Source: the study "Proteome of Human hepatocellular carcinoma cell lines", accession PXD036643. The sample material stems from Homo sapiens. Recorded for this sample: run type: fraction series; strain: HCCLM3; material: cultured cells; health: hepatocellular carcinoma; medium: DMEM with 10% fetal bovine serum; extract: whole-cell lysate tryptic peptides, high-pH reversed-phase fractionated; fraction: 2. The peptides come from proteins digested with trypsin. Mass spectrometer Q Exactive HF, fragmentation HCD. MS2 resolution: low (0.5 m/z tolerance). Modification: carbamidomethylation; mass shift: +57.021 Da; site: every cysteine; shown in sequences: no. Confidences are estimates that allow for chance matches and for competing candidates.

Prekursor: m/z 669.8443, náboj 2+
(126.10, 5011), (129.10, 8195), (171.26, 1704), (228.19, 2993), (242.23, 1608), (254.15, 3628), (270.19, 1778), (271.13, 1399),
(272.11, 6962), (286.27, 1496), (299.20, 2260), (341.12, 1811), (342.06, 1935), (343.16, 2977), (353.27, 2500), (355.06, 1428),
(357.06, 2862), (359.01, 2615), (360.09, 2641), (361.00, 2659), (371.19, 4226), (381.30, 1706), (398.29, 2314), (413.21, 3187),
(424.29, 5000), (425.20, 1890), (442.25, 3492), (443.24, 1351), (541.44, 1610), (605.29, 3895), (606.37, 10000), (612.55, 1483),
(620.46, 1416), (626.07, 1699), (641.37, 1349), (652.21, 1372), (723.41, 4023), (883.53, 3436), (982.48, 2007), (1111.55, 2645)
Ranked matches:
#1 VKEVCPNVHEK (prob. 0.99)
Modifications: only the fixed ones; Formula: C57H95N17O18S; Calculated monoisotopic mass: 1337.6762 Da; Precursor mass error: -1.6 ppm; Backbone bonds with an ion: 6 of 10; Order not shown by the fragments: P6-V8, H9-K11
Ion assignments: y1-H2O+ 129.10; y6+ 723.41; y7++ 442.25; y7+ 883.53; y3+ 413.21; b2+ 228.19; y9+ 1111.55; y6-H2O++ 353.27; y8+ 982.48; y10++ 620.46